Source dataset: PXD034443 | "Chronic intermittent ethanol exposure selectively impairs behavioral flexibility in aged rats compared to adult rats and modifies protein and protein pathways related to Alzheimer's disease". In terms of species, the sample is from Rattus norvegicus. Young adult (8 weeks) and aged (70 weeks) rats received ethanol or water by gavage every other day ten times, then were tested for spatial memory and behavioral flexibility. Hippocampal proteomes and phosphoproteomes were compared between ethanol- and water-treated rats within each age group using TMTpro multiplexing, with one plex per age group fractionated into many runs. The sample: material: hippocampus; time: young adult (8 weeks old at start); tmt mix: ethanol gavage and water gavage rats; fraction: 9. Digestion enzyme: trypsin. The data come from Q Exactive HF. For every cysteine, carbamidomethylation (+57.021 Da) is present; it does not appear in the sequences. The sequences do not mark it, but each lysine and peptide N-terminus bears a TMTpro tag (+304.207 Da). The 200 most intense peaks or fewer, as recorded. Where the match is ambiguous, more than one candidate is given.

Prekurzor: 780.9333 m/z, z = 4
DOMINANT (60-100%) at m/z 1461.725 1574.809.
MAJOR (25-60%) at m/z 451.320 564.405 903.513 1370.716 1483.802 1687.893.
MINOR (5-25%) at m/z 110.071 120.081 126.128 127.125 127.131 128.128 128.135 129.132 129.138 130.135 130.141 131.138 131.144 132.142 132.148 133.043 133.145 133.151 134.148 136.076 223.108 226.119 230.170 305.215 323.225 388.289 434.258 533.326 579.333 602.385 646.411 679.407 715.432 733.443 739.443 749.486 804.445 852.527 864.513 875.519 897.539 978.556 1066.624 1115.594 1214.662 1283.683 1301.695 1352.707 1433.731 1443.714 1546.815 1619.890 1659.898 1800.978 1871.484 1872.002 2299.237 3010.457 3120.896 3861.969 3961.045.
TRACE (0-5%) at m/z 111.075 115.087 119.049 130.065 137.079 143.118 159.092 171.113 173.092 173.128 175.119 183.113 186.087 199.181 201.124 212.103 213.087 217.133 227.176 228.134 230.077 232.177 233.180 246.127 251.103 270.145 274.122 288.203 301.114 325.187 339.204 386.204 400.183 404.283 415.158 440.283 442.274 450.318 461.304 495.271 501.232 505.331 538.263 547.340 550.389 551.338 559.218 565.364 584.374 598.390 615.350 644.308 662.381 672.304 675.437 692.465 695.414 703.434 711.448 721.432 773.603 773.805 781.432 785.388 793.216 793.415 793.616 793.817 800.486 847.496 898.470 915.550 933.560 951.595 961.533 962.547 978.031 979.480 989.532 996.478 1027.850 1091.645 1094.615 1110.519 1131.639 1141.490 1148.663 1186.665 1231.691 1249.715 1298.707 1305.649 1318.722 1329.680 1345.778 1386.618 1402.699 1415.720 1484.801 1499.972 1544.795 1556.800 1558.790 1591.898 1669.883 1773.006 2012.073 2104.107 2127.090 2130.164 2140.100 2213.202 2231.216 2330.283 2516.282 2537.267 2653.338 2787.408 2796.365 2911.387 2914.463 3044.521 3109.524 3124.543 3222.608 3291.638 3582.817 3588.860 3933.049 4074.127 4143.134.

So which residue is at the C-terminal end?
K (lysine).

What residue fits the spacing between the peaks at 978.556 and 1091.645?
For a gap of 113.089, the match is leucine or isoleucine (L/I), with residue mass 113.084.

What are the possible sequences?
HHPQVPDVSCLILATGLNDGQIK (99%)

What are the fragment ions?
110.071,imm(H)
111.075,imm(H) isotope
126.128,tag reporter
127.125,tag reporter
127.131,tag reporter
128.128,tag reporter
128.135,tag reporter
129.132,tag reporter
129.138,tag reporter
130.135,tag reporter
130.141,tag reporter
131.138,tag reporter
131.144,tag reporter
132.142,tag reporter
132.148,tag reporter
133.043,imm(C(cam))
133.145,tag reporter
133.151,tag reporter
134.148,tag reporter
143.118,internal GL-CO
171.113,internal GL
173.092,internal AT
186.087,internal GQ
199.181,internal LI-CO
213.087,internal PD
226.119,internal PQ
227.176,internal LI
228.134,internal QV
230.077,internal ND
246.127,internal CL-CO
274.122,internal CL
301.114,internal DGQ
305.215,tag ion
325.187,internal PQV
386.204,internal TGLN
400.183,internal GLND
415.158,internal NDGQ
442.274,b1
451.320,y1
551.338,a2
559.218,internal PDVSC
564.405,y2
579.333,b2
672.304,internal PDVSCL
675.437,y3-NH3
692.465,y3
749.486,y4
804.445,b4
864.513,y5
875.519,a5
903.513,b5
961.533,y6-NH3
978.031,b15-H2O++
978.556,y6
1091.645,y7
1115.594,b7
1131.639,y8-NH3
1148.663,y8
1186.665,a8
1214.662,b8
1231.691,y9-H2O
1249.715,y9
1283.683,b9-H2O
1301.695,b9
1433.731,a10
1443.714,b10-H2O
1461.725,b10
1546.815,a11
1556.800,b11-H2O
1574.809,b11
1659.898,a12
1669.883,b12-H2O
1687.893,b12
1800.978,b13
2012.073,b16-H2O

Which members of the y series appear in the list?
y1, y2, y3, y4, y5, y6, y7, y8 and y9.

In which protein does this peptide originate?
WD repeat and SOCS box-containing protein 2 (Wsb2, A6J1N7), residues 114 to 136.

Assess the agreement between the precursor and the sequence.
The error is -0.2 ppm relative to the theoretical m/z of 780.9334.

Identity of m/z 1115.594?
m/z 1115.594: b7, the first 7 residues (HHPQVPD), charge 1+.